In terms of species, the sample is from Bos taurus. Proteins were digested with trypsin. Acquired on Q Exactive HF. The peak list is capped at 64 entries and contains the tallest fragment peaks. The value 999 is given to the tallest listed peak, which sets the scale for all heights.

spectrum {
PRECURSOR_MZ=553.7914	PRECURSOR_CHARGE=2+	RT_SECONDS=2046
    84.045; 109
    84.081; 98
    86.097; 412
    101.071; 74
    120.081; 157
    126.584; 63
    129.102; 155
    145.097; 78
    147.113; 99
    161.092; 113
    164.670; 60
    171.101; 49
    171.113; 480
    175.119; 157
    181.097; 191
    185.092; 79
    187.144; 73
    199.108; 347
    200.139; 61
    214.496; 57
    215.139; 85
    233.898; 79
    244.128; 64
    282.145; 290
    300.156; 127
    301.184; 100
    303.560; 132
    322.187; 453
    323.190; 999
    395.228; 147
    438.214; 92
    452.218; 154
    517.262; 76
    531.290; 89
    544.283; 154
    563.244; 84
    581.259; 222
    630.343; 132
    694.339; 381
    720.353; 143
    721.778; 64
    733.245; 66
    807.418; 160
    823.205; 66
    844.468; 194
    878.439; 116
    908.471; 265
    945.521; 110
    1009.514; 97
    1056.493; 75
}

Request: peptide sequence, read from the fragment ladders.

The 2+ precursor at m/z 553.7914 corresponds to a neutral mass of 1105.568 Da.

The y ions, taken from the C-terminus, build up from water plus a proton (19.018):
y1 147.113: +128.095 = K
y? 452.218: +305.105 = a gap consistent with C(+71.04) + M
y? 581.259: +129.041 = E
y? 694.339: +113.080 = L/I
y? 807.418: +113.079 = L/I
y? 908.471: +101.053 = T
y? 1009.514: +101.043 = T
Gap between the last y ion and the whole peptide (MH+): 97.06 = P

Starting from a proton (1.007), the b series reads from the N-terminus:
b2 199.108: +198.101 = a gap consistent with P + T
b3 300.156: +101.048 = T

From these steps alone: PTTLLE<gap 305.105>K. Any L could be I.

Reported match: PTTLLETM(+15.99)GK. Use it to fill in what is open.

305.105 Da is TM(+15.99)G, whose residues add up to 305.105.
Its calculated mass is 1105.569 Da, and the precursor gives 1105.568.

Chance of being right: 0.99
Ions assigned: 147.113: y(1), 452.218: y(4), 581.259: y(5), 694.339: y(6), 807.418: y(7), 908.471: y(8), 1009.514: y(9), 199.108: b(2), 300.156: b(3), 129.102: y(1)-H2O, 517.262: y(5)-CH4SO, 563.244: y(5)-H2O, 630.343: y(6)-CH4SO, 945.521: y(9)-CH4SO, 181.097: b(2)-H2O, 282.145: b(3)-H2O, 395.228: b(4)-H2O, 171.113: a(2), 187.144: internal TL-CO, 215.139: internal TL, 84.045: E-H2O immonium, 84.081: K-NH3 immonium, 86.097: L/I immonium